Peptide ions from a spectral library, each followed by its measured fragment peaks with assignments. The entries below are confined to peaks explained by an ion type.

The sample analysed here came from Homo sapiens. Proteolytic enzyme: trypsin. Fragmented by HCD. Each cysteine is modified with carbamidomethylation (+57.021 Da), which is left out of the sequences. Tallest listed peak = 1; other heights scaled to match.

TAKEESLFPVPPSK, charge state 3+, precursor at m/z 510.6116
<120.08, 1.00> "immonium F",<129.10, 0.12> "y1-H2O",<130.09, 0.02> "y1-NH3",<145.10, 0.02> "a2",<147.11, 0.03> "y1"
<169.13, 0.27> "internal PV-CO",<173.13, 0.04> "internal SL-CO",<195.11, 0.03> "internal PP",<197.13, 0.13> "internal PV",<201.12, 0.02> "internal SL"
<216.13, 0.03> "y2-H2O",<217.13, 0.02> "internal FP-CO",<234.14, 0.04> "y2",<245.13, 0.02> "internal FP",<282.15, 0.04> "internal PPS"
<312.69, 0.02> "y6 2+",<313.19, 0.03> "y3-H2O",<331.20, 0.13> "y3",<410.24, 0.13> "y4-H2O",<428.25, 0.99> "y4"
<527.32, 0.03> "y5",<559.27, 0.01> "b5",<624.37, 0.22> "y6",<628.29, 0.03> "b6-H2O",<646.30, 0.04> "b6"
<741.38, 0.05> "b7-H2O",<759.39, 0.10> "b7",<771.44, 0.02> "y7"
Estimated confidence: 99%